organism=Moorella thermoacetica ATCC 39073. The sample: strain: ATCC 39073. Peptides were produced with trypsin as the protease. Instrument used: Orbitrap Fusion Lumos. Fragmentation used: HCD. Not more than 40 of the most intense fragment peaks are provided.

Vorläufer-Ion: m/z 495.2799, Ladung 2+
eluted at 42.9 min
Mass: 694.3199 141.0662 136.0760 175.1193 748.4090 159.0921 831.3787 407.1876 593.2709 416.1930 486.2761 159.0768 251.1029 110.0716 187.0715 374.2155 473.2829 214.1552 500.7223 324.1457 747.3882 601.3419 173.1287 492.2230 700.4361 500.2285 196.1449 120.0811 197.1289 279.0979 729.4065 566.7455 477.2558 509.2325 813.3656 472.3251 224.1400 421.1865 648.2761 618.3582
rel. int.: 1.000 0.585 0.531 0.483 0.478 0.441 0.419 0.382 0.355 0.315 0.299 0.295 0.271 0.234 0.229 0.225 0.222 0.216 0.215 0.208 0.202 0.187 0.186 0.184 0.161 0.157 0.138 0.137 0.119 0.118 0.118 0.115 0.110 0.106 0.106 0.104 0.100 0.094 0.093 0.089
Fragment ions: [(175.12, "y1"), (374.22, "y4"), (473.28, "y5"), (601.34, "y6"), (748.41, "y7"), (224.14, "b2-H2O"), (214.16, "a2"), (486.28, "precursor-H2O^2"), (120.08, "immonium F")]
Plausible peptides:
1. QLFQVAAGR - 0.99
Calculated mass: 988.5454 Da | Precursor error: -0.2 ppm | Intensity explained: 23% | Bond coverage: 5 of 8 | Protein's organism: Moorella thermoacetica
Likely co-fragmented peptide: ADYDWHTTAMDR, charge 3, m/z 494.54; its peaks: b2 187.07, y3 421.19, y4 492.22, y5 593.27, y6 694.32, y7 831.38